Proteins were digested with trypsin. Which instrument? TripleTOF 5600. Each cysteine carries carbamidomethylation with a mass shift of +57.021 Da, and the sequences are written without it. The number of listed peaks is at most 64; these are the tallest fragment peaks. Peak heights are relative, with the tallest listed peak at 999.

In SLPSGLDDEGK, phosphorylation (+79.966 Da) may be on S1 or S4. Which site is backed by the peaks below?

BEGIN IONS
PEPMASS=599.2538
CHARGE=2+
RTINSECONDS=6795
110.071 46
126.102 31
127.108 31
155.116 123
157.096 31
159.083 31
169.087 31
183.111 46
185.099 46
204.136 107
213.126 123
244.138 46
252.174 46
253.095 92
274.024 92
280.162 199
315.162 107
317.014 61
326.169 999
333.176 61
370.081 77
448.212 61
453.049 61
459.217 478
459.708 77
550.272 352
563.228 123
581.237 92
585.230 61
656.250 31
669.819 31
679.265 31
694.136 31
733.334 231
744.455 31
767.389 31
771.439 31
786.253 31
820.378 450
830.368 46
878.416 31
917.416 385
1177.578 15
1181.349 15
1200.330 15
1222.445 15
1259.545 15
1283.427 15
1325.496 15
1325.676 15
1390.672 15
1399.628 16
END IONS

Judged by y9++ at 459.217, y8 at 820.378 and y9 at 917.416, the fit is to S1 and not to S4. The site of modification is S1; the peptide is S[+79.9663]LPSGLDDEGK.

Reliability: 0.99
Matched peaks: 204.136: y2; 333.176: y3; 448.212: y4; 563.228: y5; 733.334: y7; 820.378: y8; 917.416: y9; 459.217: y9++; 315.162: y3-H2O; 183.111: b2-H3PO4; 280.162: b3-H3PO4; 253.095: a2; 550.272: parent-H3PO4++